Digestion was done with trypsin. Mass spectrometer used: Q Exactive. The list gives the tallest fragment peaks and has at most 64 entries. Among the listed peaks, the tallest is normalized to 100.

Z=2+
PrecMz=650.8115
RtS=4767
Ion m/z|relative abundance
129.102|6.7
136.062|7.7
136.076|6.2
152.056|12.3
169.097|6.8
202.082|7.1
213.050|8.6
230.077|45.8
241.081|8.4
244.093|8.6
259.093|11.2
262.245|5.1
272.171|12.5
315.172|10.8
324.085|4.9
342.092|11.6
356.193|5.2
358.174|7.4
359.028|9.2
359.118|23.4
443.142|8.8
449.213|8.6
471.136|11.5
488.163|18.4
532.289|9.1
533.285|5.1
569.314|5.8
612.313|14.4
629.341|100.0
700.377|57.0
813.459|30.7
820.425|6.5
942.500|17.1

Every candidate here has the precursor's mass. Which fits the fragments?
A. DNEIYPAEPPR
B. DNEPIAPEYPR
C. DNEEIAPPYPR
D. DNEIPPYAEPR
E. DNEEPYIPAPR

The answer is DNEEIAPPYPR, option C. Ion matches (b and y): 5 for A, 4 for B, 10 for C, 4 for D and 6 for E.

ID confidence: 0.99
Interpreted peaks:
m/z 272.171: y2 +PR
m/z 532.289: y4 +PY
m/z 629.341: y5 +P
m/z 315.172: y5(2+)
m/z 700.377: y6 +A
m/z 813.459: y7 +I
m/z 942.500: y8 +E
m/z 230.077: b2 +DN
m/z 359.118: b3 +E
m/z 488.163: b4 +E
m/z 612.313: y5-NH3
m/z 213.050: b2-NH3
m/z 342.092: b3-NH3
m/z 471.136: b4-NH3
m/z 202.082: a2
m/z 169.097: int(AP)
m/z 241.081: int(EE-H2O)
m/z 244.093: int(NE)
m/z 259.093: int(EE)
m/z 358.174: int(PPY)
m/z 136.076: immonium Y